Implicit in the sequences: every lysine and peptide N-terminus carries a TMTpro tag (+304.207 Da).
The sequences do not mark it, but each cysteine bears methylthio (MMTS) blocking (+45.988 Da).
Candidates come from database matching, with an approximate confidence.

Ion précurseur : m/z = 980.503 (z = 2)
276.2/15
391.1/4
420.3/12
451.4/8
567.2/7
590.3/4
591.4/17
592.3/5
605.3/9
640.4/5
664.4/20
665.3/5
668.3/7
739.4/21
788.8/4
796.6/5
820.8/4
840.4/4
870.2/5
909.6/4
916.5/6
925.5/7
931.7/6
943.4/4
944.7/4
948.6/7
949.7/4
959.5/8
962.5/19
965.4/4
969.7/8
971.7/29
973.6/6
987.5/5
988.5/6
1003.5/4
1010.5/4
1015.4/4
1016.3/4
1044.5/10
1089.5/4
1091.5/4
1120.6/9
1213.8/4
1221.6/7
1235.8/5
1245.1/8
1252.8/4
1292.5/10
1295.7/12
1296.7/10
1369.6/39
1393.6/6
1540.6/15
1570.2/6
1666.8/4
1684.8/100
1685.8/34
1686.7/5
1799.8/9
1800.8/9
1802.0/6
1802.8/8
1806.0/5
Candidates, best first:
- DFTATFGPLDSLN(deam)TR	99%
Chemical formula: C81[13C]7H135N19[15N]2O29
Calculated monoisotopic mass: 1958.9910 Da
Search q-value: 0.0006
From protein: Pyruvate carboxylase, mitochondrial (PC, P11498)
Residues: 1022-1036
Species: Homo sapiens
Precursor neutral mass: 1958.991 Da
Residues whose order the peaks leave open: P8-D10, S11-L12, T14-R15
Fragment matches:
276.2 → y2
391.1 → y3
420.3 → b1
567.2 → b2
591.4 → y5
592.3 → y5 13C
640.4 → a3
668.3 → b3
739.4 → b4
840.4 → b5
916.5 → y8
959.5 → a6
971.7 → precursor-H2O^2
973.6 → y9
987.5 → b6
1044.5 → b7
1120.6 → y10
1221.6 → y11
1292.5 → y12
1369.6 → b10
1393.6 → y13
1540.6 → y14
1666.8 → b13-H2O
1684.8 → b13
1685.8 → b13 13C

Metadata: The biological material was derived from Homo sapiens. Experimental condition: strain: neuroblastoma cell line expressing inducible ALK-BirA*; material: cells; extract: streptavidin pull-down of biotinylated proteins. Digest: trypsin. Spectra were acquired by CID fragmentation; the instrument was Orbitrap Fusion Lumos. Low-resolution MS/MS; allow 0.5 m/z on fragment masses.